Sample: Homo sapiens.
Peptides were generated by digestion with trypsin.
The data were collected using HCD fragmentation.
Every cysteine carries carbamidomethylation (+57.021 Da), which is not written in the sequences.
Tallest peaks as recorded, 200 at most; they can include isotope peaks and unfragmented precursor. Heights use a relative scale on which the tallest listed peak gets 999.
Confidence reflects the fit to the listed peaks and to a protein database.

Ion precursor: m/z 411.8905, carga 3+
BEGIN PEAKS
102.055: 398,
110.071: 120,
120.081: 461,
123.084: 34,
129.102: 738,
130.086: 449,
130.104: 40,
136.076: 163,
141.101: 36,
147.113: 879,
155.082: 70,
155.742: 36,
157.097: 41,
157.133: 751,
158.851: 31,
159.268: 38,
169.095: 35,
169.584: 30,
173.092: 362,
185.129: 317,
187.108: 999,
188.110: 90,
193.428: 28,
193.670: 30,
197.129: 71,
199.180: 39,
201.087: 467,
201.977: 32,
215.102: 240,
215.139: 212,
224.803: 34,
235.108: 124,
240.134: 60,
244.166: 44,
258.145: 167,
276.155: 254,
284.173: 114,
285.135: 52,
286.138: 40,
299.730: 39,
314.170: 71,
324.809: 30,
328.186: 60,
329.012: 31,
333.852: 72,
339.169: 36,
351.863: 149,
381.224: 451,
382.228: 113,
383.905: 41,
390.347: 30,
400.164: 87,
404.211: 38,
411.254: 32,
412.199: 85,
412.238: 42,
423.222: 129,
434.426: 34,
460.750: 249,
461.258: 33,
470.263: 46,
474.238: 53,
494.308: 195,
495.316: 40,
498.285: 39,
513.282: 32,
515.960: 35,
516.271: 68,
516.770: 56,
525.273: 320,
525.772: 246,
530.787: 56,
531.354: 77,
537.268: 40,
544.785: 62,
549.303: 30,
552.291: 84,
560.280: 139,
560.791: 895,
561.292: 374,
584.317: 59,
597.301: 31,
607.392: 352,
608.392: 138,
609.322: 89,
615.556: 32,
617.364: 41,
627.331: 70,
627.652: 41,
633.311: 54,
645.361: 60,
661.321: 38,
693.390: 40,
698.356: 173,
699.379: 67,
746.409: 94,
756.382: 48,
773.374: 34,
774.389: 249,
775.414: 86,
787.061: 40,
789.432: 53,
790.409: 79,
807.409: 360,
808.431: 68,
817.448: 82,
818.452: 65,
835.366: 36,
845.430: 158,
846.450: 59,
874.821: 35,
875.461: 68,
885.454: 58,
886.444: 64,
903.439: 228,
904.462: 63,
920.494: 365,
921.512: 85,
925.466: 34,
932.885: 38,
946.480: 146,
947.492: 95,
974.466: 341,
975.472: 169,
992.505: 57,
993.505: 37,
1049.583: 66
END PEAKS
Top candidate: LAELNRNFEK
Probability: 99%
Formula: C54H88N16O17; Calculated monoisotopic mass: 1232.6513 Da; Error: -1.3 ppm; Intensity explained: 44%; Organism: Homo sapiens; Residues whose order the peaks leave open: N5-R6
Annotated peaks: y1 +K at 147.113 | y2 +E at 276.155 | y3 +F at 423.222 | y4 +N at 537.268 | y6 +NR at 807.409 | y6 2+ at 404.211 | y7 +L at 920.494 | y7 2+ at 460.750 | y8 2+ +E at 525.273 | y9 2+ +A at 560.791 | b2 +LA at 185.129 | b3 +E at 314.170 | y1-H2O at 129.102 | y1-NH3 at 130.086 | y2-H2O at 258.145 | y8-H2O 2+ at 516.271 | a2 at 157.133 | Imm-E at 102.055 | Imm-F at 120.081 | y1-H2O iso1 at 130.104 | y8-H2O 2+ iso1 at 516.770 | y8 2+ iso1 at 525.772 | y9 2+ iso1 at 561.292